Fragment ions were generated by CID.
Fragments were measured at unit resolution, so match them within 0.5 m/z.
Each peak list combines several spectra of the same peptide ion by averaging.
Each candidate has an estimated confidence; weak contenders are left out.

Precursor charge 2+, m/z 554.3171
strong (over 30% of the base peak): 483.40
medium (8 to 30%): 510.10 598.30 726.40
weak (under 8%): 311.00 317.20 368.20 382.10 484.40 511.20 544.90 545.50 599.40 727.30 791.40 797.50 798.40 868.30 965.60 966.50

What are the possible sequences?
AAPAAQPALAAR, probability 99%

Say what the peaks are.
317.20: y3 | 382.10: b5 | 483.40: y10++ or y5-H2O | 510.10: b6 | 511.20: b6 isotope | 545.50: precursor-H2O++ | 598.30: y6 | 599.40: y6 isotope | 726.40: y7 | 727.30: y7 isotope | 791.40: b9 | 797.50: y8 | 798.40: y8 isotope

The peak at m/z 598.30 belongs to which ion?
m/z 598.30 is y6: the last 6 residues (PALAAR), charge 1+.

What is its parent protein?
Dihydrolipoyllysine-residue succinyltransferase component of 2-oxoglutarate dehydrogenase complex (sucB, P0AFG6), residues 163 to 174.

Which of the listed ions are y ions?
y3, y6, y7 and y8.